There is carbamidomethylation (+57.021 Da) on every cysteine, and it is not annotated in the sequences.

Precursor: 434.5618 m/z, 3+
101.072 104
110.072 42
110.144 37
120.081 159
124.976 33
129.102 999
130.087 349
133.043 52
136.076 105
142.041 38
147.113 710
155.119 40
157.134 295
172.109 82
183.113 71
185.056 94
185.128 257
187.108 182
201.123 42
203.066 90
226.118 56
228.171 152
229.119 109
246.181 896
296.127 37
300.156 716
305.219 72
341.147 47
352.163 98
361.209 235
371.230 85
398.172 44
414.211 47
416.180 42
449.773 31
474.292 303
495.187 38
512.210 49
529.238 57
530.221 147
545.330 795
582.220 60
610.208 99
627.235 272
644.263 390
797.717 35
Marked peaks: 147.11 = y1 +K | 246.18 = y2 +V | 361.21 = y3 +D | 474.29 = y4 +L | 545.33 = y5 +A | 416.18 = b4 | 530.22 = b5 +N | 644.26 = b6 +N | 129.10 = y1-H2O | 130.09 = y1-NH3 | 228.17 = y2-H2O | 341.15 = b3-H2O | 512.21 = b5-H2O | 627.24 = b6-NH3 | 203.07 = a2 | 157.13 = int IA-CO | 185.13 = int IA | 201.12 = int LD-CO | 229.12 = int LD | 300.16 = int ALD | 414.21 = int KGNN
What it could be:
#1 DDKGNNIALDVK	0.99
Theoretical neutral mass: 1300.6623 Da
Cleavages seen: 8 of 11
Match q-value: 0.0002
Source protein: Co-chaperonin GroES (groES, Q0KDR8)
Location: 49-60
Taxon: Cupriavidus necator
Precursor neutral mass: 1300.664 Da
Residues whose order the peaks leave open: D1-G4

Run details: The sample analysed here came from Cupriavidus necator H16. enzyme=trypsin. The instrument used was Q Exactive HF. Note that fragments of known charge are reported as if singly charged.